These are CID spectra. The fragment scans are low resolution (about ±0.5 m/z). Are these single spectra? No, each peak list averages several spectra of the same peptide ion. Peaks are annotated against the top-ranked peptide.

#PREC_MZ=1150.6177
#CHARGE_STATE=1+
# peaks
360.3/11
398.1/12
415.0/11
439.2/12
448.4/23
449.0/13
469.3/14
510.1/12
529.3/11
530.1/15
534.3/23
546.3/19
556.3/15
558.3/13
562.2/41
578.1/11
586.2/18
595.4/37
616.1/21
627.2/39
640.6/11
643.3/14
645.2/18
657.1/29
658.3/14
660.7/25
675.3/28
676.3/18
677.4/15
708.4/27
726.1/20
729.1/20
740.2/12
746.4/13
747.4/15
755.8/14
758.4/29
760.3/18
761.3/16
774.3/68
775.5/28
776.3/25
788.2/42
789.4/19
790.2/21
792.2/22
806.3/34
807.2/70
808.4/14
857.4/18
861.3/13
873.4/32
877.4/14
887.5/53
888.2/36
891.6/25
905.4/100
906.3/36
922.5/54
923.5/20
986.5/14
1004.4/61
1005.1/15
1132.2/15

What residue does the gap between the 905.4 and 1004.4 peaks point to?
The gap comes to 99.0. The residue that fits is valine (V), residue mass 99.1.

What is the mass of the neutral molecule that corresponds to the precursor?
The value is 1149.610 Da, the product of (m/z − 1.00728) and 1.

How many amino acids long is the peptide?
Peptide length = 10 residues.

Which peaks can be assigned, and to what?
595.4 y_5; 708.4 y_6; 922.5 y_8; 556.3 b_5; 774.3 b_7; 905.4 b_8; 1004.4 b_9; 887.5 b_8-H2O; 986.5 b_9-H2O; 675.3 a_6; 746.4 a_7; 877.4 a_8; 906.3 b_8 M+1; 923.5 y_8 M+1

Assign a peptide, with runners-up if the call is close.
VEDVLFAMVK, 99%

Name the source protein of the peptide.
Uncharacterized protein YjbR (yjbR, P0AF50), residues 31 to 40.

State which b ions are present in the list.
b5, b7, b8 and b9.

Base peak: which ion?
The signal at m/z 905.4 is annotated b_8: the first 8 residues (VEDVLFAM), charge 1+.

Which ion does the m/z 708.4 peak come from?
Assignment for m/z 708.4: y_6, i.e. the last 6 residues (LFAMVK), charge 1+.